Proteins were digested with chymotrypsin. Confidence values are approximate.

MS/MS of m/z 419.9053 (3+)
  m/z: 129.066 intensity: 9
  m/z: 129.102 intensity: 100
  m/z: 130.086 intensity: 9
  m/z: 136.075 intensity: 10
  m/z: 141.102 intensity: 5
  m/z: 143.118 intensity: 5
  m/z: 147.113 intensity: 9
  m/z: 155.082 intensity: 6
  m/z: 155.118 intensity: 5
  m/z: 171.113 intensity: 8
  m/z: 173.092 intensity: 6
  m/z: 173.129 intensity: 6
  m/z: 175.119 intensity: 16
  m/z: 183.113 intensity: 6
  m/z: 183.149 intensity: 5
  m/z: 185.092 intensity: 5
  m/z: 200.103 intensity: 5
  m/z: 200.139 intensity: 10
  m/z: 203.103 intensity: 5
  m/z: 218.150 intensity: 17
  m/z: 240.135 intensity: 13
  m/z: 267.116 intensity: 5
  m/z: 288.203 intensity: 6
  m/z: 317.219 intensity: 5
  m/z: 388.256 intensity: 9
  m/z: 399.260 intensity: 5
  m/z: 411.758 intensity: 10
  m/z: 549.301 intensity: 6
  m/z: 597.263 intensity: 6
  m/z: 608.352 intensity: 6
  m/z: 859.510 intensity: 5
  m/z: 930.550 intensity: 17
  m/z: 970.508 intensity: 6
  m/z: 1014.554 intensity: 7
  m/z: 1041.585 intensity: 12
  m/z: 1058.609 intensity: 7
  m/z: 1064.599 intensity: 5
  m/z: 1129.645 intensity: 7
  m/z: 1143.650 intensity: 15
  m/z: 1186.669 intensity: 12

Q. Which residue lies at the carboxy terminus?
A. Arginine, symbol R.

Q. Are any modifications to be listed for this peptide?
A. No.

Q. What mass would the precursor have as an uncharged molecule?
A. Neutral mass: 1256.694 Da; formula: (m/z − 1.00728) × 3.

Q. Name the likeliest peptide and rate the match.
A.
#1 AGAQATIERKGR (99%)

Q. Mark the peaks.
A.
* 930.55 = y8
* 175.12 = y1
* 1186.67 = y11
* 1041.59 = y9-17
* 129.07 = b2
* 1058.61 = y9
* 1129.65 = y10
* 859.51 = y7
* 200.10 = b3

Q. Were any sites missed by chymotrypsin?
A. None present.

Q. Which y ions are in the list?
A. y1, y7, y8, y9, y10 and y11.